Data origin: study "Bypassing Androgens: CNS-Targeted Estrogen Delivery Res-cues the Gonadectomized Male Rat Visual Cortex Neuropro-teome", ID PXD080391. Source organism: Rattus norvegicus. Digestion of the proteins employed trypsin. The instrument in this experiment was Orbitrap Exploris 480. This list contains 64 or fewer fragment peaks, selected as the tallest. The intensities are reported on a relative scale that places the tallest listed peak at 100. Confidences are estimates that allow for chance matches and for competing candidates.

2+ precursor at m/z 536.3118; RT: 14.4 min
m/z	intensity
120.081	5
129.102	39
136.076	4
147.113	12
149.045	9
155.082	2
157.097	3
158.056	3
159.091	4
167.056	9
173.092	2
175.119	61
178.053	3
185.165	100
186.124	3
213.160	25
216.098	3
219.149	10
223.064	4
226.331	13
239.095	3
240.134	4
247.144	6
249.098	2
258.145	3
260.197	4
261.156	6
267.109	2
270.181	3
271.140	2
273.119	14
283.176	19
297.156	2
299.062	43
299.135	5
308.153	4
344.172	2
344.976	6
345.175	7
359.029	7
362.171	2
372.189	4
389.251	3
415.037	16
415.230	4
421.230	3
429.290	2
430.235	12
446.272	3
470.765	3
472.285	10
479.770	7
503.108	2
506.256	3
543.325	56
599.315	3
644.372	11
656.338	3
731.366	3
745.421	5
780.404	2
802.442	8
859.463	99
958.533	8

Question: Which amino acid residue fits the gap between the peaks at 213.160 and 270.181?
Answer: Delta = 57.021; match: glycine (G) (residue mass 57.021).

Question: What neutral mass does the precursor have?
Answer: 1070.609 Da, from (m/z − 1.00728) × 2.

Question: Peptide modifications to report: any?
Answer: None to report.

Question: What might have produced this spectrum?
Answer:
* LVGGTTPGKGGK [99%]

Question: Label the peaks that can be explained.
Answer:
m/z 185.165: a2
m/z 859.463: y10
m/z 543.325: y6
m/z 129.102: y1-H2O
m/z 213.160: b2
m/z 283.176: PGK internal
m/z 430.235: y10^2
m/z 147.113: y1
m/z 644.372: y7
m/z 958.533: y11
m/z 802.442: y9
m/z 479.770: y11^2
m/z 261.156: y3
m/z 745.421: y8
m/z 216.098: GGT internal
m/z 270.181: b3
m/z 470.765: y11-H2O^2
m/z 421.230: y10-H2O^2
m/z 157.097: VG internal
m/z 389.251: y4
m/z 446.272: y5
m/z 186.124: y2-H2O
m/z 155.082: PG internal

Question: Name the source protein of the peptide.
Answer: Succinate--CoA ligase [ADP/GDP-forming] subunit alpha, mitochondrial (Suclg1, P13086), residues 82 to 93.

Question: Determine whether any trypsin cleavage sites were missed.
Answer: Missed cleavages: 1; C-terminal to K9.

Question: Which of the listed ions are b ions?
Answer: b2 and b3.

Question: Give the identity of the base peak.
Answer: The annotation at m/z 185.165 is a2, which stands for the first 2 residues (LV), charge 1+, minus CO.